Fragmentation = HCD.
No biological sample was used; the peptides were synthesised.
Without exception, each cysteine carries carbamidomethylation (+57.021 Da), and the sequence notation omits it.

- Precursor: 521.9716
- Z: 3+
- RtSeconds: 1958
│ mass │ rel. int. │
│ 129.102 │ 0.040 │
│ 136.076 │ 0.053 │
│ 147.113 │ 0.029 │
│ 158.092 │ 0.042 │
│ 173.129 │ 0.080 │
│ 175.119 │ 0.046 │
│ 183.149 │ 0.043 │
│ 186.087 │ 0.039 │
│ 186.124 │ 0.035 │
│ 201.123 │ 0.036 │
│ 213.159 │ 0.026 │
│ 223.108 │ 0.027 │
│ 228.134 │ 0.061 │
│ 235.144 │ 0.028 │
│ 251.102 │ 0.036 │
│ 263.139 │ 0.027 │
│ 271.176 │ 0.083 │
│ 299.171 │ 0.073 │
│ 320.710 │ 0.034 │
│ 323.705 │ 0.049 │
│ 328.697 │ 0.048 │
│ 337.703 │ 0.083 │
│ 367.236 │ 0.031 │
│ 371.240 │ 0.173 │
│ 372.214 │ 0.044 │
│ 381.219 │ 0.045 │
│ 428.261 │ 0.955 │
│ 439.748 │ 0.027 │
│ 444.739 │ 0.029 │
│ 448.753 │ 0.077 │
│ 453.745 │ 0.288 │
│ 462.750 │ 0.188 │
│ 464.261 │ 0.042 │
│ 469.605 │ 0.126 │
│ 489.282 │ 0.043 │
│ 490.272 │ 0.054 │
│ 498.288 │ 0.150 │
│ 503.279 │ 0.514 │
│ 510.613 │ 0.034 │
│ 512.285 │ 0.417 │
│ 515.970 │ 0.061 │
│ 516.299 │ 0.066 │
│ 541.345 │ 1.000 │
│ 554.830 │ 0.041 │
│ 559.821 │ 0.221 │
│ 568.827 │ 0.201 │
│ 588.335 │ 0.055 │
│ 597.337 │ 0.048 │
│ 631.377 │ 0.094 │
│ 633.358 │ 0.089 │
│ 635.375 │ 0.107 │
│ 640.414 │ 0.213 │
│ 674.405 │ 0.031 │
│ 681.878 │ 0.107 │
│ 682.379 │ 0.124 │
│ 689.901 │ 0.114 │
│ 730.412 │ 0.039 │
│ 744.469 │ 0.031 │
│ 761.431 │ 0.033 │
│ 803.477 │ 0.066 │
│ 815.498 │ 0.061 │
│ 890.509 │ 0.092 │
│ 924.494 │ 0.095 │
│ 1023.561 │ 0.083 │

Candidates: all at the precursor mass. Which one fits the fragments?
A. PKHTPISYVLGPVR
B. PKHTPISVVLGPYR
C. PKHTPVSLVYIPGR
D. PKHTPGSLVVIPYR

Candidate A: PKHTPISYVLGPVR. Matched b and y ion counts: 21 for A, 8 for B, 2 for C and 2 for D.

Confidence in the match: very strong
Matched peaks:
136.08 immonium Y
158.09 y1-NH3
173.13 internal IS-CO
175.12 y1
186.12 y3^2
201.12 internal IS
213.16 internal VL
223.11 internal SY-CO
235.14 internal YV-CO
251.10 internal SY
263.14 internal YV
271.18 y5^2
320.71 y6^2
328.70 b6-H2O^2
337.70 b6^2
367.24 internal VLGP
371.24 y3
372.21 b7-H2O^2
381.22 b7^2
428.26 y4
453.75 b8-H2O^2
462.75 b8^2
464.26 b4
503.28 b9-H2O^2
512.29 b9^2
515.97 precursor-H2O^3
516.30 precursor-NH3^3
541.35 y5
559.82 b10-H2O^2
568.83 b10^2
588.34 b11-H2O^2
597.34 b11^2
640.41 y6
674.41 b6
761.43 b7
803.48 y7
890.51 y8
924.49 b8
1023.56 b9